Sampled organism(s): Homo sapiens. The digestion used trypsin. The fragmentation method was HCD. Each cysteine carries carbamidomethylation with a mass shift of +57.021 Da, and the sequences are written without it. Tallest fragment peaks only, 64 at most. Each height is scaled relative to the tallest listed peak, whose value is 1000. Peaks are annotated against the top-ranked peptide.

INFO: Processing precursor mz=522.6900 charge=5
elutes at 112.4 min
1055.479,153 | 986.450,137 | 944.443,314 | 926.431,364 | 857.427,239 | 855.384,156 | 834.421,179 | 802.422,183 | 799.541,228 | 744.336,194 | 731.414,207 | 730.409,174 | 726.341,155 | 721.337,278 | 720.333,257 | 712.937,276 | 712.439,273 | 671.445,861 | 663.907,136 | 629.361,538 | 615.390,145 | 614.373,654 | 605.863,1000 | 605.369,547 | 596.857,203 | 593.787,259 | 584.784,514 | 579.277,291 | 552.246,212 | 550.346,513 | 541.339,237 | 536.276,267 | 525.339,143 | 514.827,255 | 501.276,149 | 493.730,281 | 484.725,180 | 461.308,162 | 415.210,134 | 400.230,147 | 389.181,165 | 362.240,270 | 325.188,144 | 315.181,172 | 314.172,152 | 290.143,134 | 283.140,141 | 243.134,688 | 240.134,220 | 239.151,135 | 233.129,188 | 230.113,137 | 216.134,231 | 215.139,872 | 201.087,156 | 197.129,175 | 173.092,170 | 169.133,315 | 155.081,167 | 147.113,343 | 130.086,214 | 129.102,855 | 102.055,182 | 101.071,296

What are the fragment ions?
[(147.113, "y1"), (362.240, "y3"), (461.308, "y4"), (671.445, "y6"), (799.541, "y7"), (514.827, "y9 2+"), (550.346, "y10 2+"), (614.373, "y11 2+"), (663.907, "y12 2+"), (712.439, "y13 2+"), (243.134, "b2"), (314.172, "b3"), (986.450, "b9"), (493.730, "b9 2+"), (593.787, "b11 2+"), (129.102, "y1-H2O"), (130.086, "y1-NH3"), (541.339, "y10-H2O 2+"), (605.369, "y11-H2O 2+"), (605.863, "y11-NH3 2+"), (484.725, "b9-H2O 2+"), (584.784, "b11-H2O 2+"), (215.139, "a2"), (155.081, "int(AT-H2O)"), (169.133, "int(PV-CO)"), (173.092, "int(AT)"), (197.129, "int(PV)"), (201.087, "int(EA)"), (216.134, "int(SK)"), (230.113, "int(TQ)"), (325.188, "int(PVQ)"), (525.339, "int(PLVSK)"), (101.071, "Imm-Q"), (102.055, "Imm-E"), (712.937, "y13 2+ 13C")]

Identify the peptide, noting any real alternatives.
LEAEEGRNSLSPVQATQKPLVSKK
Match confidence: secure, 99%
Next best: -

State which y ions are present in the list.
y1, y3, y4, y6, y7, y9, y10, y11, y12 and y13.

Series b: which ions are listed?
b2, b3, b9 and b11.